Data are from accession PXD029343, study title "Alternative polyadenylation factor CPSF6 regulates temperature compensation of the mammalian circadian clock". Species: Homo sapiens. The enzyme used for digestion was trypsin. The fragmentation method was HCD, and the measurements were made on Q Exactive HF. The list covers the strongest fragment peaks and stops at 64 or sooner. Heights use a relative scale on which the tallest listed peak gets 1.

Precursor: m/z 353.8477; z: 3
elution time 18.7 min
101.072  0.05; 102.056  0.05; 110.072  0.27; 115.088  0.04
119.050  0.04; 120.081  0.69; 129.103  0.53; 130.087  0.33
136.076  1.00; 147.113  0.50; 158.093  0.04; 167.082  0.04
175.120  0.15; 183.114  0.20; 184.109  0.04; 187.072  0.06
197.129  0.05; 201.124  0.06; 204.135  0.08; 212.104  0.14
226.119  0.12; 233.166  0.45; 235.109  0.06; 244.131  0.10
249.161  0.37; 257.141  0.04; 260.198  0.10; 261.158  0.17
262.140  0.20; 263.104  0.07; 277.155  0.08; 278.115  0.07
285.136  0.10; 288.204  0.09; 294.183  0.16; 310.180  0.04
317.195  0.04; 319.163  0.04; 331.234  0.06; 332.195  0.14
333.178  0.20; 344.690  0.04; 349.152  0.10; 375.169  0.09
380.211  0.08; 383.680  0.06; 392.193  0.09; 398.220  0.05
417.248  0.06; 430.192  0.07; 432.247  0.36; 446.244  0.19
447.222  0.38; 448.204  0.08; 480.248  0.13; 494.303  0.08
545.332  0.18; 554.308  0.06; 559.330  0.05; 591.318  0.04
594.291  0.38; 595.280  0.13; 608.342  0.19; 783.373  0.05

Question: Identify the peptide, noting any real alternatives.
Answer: YLM(ox)DNLFK
Conf.: 95%
Could also be: none

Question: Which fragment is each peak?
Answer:
imm. Y 136.076
imm. F 120.081
y1-H2O 129.103
y1 147.113
a2 249.161
y1-NH3 130.087
y4++ 261.158
y2 294.183
y6++ 392.193
b2 277.155
y3++ 204.135
y6-NH3++ 383.680
y6 783.373

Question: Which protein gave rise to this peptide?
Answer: BCL2/adenovirus E1B 19 kDa protein-interacting protein 2 (BNIP2, Q12982), residues 185 to 192.